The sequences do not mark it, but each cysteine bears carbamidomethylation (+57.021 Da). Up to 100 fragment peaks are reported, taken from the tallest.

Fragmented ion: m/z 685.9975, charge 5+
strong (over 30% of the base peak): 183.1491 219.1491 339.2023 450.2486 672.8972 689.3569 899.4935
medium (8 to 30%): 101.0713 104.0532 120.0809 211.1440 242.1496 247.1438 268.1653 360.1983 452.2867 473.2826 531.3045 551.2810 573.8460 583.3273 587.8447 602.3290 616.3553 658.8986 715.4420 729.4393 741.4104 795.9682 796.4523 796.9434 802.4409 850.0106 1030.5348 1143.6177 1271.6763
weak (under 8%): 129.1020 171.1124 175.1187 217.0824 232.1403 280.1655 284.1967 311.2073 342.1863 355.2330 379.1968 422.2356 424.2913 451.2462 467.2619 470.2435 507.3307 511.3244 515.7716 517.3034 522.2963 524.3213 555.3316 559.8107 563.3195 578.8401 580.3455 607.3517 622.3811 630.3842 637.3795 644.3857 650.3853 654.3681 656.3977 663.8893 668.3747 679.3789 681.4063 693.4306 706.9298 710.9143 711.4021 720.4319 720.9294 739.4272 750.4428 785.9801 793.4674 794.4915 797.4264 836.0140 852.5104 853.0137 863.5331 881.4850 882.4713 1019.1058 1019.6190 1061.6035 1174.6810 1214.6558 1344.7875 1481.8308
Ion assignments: 175.1187 [y1]; 232.1403 [y2]; 360.1983 [y3]; 473.2826 [y4]; 602.3290 [y5]; 689.3569 [y6]; 802.4409 [y7]; 899.4935 [y8]; 450.2486 [y8²⁺]; 1030.5348 [y9]; 515.7716 [y9²⁺]; 1143.6177 [y10]; 1214.6558 [y11]; 1271.6763 [y12]; 741.4104 [y14²⁺]; 247.1438 [b2]; 668.3747 [b6]; 654.3681 [b12²⁺]; 710.9143 [b13²⁺]; 795.9682 [b15²⁺]; 852.5104 [b16²⁺]; 342.1863 [y3-H2O]; 881.4850 [y8-H2O]; 882.4713 [y8-NH3]; 219.1491 [a2]; 171.1124 [int IG]; 183.1491 [int PL-CO]; 211.1440 [int PL]; 217.0824 [int SE]; 242.1496 [int IQ]; 268.1653 [int PLG]; 284.1967 [int IIG]; 339.2023 [int IQP]; 355.2330 [int LIQ]; 452.2867 [int LIQP]; 551.2810 [int PPNLE]; 583.3273 [int PLGAIM]; 679.3789 [int PPNLEK]; 101.0713 [immonium Q]; 104.0532 [immonium M]; 120.0809 [immonium F]; 853.0137 [b16²⁺+i]
Peptide call: VFPPNLEKPTLAIIGLIQPLGAIMPISELQGR
Certainty: 0.99
Other possibilities: none
Modified residues: none
Error: -0.3 ppm
Intensity explained: 64%
Backbone bonds with an ion: 19 of 31
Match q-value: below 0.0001
Organism: Mus musculus
Precursor neutral mass: 3424.951 Da
Residues the ladder does not order: V1-F2, P3-L6, E7-A12, I14-G15, I17-Q18, P19-L20

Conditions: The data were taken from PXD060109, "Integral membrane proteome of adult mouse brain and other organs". Species: Mus musculus. Experimental condition: genotype: wild type; material: bladder; extract: integral membrane fraction (carbonate-extracted); time: adult. Cleaved with trypsin.